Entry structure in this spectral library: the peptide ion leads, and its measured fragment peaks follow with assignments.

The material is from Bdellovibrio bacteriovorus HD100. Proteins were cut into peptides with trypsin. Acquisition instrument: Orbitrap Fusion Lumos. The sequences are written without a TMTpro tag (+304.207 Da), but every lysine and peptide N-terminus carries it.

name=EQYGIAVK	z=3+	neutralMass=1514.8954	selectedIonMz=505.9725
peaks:
136.075 = 29 (immonium Y)
143.118 = 13
226.822 = 11
230.169 = 3
232.176 = 1
242.149 = 2 (internal GIA)
275.696 = 1 (y(2)²⁺)
281.660 = 7
305.214 = 6 (cleaved tag)
321.155 = 2
331.677 = 4
340.682 = 1
349.194 = 2
363.193 = 8
388.287 = 2
391.703 = 7
392.243 = 2
393.249 = 3
401.985 = 2
406.262 = 2 (a(1))
419.993 = 1
420.242 = 2
434.256 = 21 (b(1))
450.315 = 4
451.284 = 5
451.319 = 81 (y(1))
489.244 = 3
534.320 = 3 (a(2))
544.302 = 4 (b(2)-H2O)
549.383 = 1
550.388 = 44 (y(2))
561.312 = 3
562.315 = 69 (b(2))
620.430 = 1
621.425 = 40 (y(3))
697.382 = 4 (a(3))
725.378 = 14 (b(3))
734.510 = 2 (y(4))
745.552 = 1
754.404 = 3 (a(4))
765.372 = 3 (b(4)-NH3)
781.398 = 3
782.399 = 100 (b(4))
791.530 = 2 (y(5))
867.489 = 5 (a(5))
895.483 = 12 (b(5))
966.518 = 7 (b(6))
Confidence: high